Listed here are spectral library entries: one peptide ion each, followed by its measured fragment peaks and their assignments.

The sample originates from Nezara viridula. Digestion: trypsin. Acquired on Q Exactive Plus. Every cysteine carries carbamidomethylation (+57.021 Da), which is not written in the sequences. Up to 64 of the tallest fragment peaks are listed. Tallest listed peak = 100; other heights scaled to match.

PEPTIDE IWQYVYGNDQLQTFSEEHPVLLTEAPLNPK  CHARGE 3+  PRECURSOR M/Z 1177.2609
244.17		18 [y2]
264.14		6 [internal QY-CO]
272.17		16 [a2]
292.13		17 [internal QY]
298.12		5
300.17		34 [b2]
315.15		24 [internal WQ]
325.18		5 [internal PLN]
358.21		6 [y3]
374.17		4
391.20		6 [internal QYV]
428.23		61 [b3]
478.21		16 [internal WQY]
563.30		7 [a4]
568.35		30 [y5]
577.27		17 [internal WQYV]
591.29		26 [b4]
639.38		17 [y6]
690.36		19 [b5]
798.38		5
806.89		5
853.42		6 [b6]
869.46		13 [y8]
887.48		4 [y16 2+]
928.48		32
982.55		6 [y9]
1011.52		16 [y18 2+]
1029.53		12
1067.54		5
1072.20		17
1075.55		7 [y19 2+]
1076.06		6
1095.64		5 [y10]
1132.60		15
1133.57		4
1158.57		6
1187.61		6 [y21-NH3 2+]
1196.63		5
1253.66		6 [y22 2+]
1254.15		12
1291.76		34 [y12]
1292.78		22
1310.66		17 [y23 2+]
1339.18		52 [y24 2+]
1412.17		7 [y25-NH3 2+]
1420.71		49 [y25 2+]
1421.21		100 [y25 2+ iso1]
1428.83		11 [y13]
1470.24		11 [y26 2+]
1470.75		37 [y26 2+ iso1]
1471.77		7
1551.75		13 [y27 2+]
1552.27		30
1557.87		4 [y14]
1607.80		5
1612.79		29
1613.77		21
1773.95		14 [y16]
1774.93		6
1775.91		6
1922.03		10
2022.03		6 [y18]
2023.04		10 [y18 iso1]
2274.06		6
Confidence: 0.99

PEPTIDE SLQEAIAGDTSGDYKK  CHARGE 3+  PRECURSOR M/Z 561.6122
120.08		4
129.07		5 [internal AG]
129.10		12 [y1-H2O]
130.09		5 [y1-NH3]
136.08		13 [imm Y]
147.11		10 [y1]
155.08		6
157.13		14 [internal AI-CO]
169.13		5
171.11		9
173.13		100 [a2]
175.12		8
183.15		4
185.13		7 [internal AI]
197.13		4
199.11		6
201.09		10 [internal EA]
201.12		22 [b2]
203.10		5
226.12		4
230.11		5 [internal QE-CO]
242.15		4 [internal LQ]
256.13		4
258.11		10 [internal QE]
292.16		4 [internal YK]
296.16		5
312.12		5
329.14		13 [internal QEA]
329.18		3 [b3]
397.21		9
424.22		4
425.20		5
438.27		8 [y3]
485.73		7 [y9 2+]
488.90		7
489.24		8
491.26		6
510.24		19
521.24		22 [y10 2+]
527.28		6
529.26		5 [b5]
577.79		7 [y11 2+]
610.32		8 [y5]
613.30		5 [y12 2+]
620.30		5
668.82		5 [y13-H2O 2+]
677.83		7 [y13 2+]
697.35		13 [y6]
732.85		16 [y14-H2O 2+]
733.35		23 [y14-NH3 2+]
741.85		7 [y14 2+]
794.35		10
798.40		14 [y7]
811.38		4
840.39		4
865.40		5
892.42		7
913.42		6 [y8]
922.42		13
970.45		30 [y9]
1023.48		4 [y10-H2O]
1041.48		37 [y10]
1154.57		5 [y11]
1225.61		5 [y12]
Confidence: 0.99